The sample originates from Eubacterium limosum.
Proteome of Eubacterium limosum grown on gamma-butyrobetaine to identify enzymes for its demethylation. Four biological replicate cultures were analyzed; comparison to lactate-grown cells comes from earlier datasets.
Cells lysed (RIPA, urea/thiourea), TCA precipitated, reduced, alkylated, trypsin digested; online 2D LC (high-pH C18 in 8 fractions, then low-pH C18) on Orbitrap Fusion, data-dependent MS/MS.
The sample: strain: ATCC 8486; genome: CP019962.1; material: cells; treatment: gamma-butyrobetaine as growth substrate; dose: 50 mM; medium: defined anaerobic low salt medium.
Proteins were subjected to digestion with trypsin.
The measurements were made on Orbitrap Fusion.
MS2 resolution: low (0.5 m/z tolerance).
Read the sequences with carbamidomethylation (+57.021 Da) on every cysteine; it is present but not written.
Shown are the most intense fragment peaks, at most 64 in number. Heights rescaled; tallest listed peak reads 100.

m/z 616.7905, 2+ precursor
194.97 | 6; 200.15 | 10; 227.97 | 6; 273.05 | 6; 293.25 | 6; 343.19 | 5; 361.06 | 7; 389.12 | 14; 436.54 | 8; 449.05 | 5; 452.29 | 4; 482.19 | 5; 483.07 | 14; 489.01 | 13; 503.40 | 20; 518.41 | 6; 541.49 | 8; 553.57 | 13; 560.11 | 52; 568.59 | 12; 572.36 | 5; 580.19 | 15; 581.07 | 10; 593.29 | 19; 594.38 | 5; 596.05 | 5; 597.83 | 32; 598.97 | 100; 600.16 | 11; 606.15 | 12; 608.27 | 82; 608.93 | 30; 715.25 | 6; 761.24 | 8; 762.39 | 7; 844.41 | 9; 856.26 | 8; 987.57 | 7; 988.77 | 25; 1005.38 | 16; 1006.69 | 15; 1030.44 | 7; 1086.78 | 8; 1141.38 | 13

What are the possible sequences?
NLDEDKEGNAK
Match confidence: high, 99%
Close rivals: none in contention

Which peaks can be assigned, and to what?
a_2 or y_2-H2O 200.15, b_2 227.97, b_3 343.19, y_4 389.12, y_9^2+ 503.40, y_5 518.41, y_10^2+ 560.11, b_6 715.25, y_7 761.24, b_7 844.41, y_9 1005.38

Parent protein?
Phosphocarrier protein HPr (B2M23_04065, A0AAC9W282), residues 37 to 47.

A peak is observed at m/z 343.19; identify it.
m/z 343.19, ion b_3, the first 3 residues (NLD), charge 1+.

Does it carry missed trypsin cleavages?
The peptide has 1, after K6.